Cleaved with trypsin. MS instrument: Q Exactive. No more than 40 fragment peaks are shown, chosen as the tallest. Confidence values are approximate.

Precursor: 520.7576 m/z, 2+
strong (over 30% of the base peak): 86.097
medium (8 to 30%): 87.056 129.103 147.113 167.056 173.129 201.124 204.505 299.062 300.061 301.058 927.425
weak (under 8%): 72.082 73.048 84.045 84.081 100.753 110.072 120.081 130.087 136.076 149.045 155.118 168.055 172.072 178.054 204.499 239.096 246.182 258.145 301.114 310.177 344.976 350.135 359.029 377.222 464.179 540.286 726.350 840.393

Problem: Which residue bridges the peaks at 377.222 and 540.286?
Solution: Taking the difference yields 163.064, in agreement with tyrosine (Y), residue mass 163.063.

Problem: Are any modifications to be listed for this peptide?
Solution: No, there is none to report.

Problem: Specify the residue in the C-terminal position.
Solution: K = lysine.

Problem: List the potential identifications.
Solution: {"LSNGEYMVK": 0.99}

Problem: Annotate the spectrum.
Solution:
  72.08 imm V
  84.05 imm E-H2O
  84.08 imm K-NH3
  86.10 imm L/I
  87.06 imm N
  129.10 y1-H2O
  130.09 y1-NH3
  136.08 imm Y
  147.11 y1
  172.07 int(NG)
  173.13 a2
  201.12 b2
  246.18 y2
  301.11 int(NGE)
  350.14 int(GEY)
  377.22 y3
  464.18 int(NGEY)
  540.29 y4
  726.35 y6
  840.39 y7
  927.43 y8

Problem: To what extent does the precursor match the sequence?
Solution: -0.2 ppm, based on a calculated m/z of 520.7577.